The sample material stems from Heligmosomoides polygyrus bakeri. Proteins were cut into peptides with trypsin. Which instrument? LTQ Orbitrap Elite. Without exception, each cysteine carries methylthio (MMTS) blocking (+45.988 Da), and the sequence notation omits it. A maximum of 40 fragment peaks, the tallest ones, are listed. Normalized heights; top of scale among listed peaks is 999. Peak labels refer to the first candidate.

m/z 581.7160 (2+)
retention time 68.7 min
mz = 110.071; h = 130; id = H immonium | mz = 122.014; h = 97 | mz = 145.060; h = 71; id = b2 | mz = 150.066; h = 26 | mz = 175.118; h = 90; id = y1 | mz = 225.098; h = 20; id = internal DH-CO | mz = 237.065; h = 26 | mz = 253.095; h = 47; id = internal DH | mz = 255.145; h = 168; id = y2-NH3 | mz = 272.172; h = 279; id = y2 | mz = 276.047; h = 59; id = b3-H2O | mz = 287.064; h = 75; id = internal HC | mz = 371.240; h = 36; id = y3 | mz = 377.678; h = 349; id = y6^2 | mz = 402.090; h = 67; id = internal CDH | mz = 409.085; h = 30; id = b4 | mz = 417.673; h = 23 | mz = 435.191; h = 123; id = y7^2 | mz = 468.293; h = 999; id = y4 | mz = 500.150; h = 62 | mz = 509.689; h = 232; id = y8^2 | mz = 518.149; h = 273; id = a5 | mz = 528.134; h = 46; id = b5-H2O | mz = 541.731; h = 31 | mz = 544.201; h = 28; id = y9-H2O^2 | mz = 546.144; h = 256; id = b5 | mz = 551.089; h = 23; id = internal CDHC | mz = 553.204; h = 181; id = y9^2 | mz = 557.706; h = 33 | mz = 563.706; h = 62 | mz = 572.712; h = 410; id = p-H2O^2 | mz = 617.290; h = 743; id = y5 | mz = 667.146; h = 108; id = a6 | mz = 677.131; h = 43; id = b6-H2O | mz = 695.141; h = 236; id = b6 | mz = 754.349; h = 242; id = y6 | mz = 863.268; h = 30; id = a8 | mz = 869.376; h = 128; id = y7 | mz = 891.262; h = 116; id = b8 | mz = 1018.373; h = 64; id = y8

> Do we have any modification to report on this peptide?
Negative.

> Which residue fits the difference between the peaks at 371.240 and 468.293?
That is a gap of 97.053, so it matches proline (P) (residue mass 97.053).

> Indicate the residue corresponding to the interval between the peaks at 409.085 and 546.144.
That is a gap of 137.059, so it matches histidine (H) (residue mass 137.059).

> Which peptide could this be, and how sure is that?
GSCDHCPVPR
Certainty: 99%

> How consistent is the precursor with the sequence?
The error is -1.1 ppm relative to the theoretical m/z of 581.7167.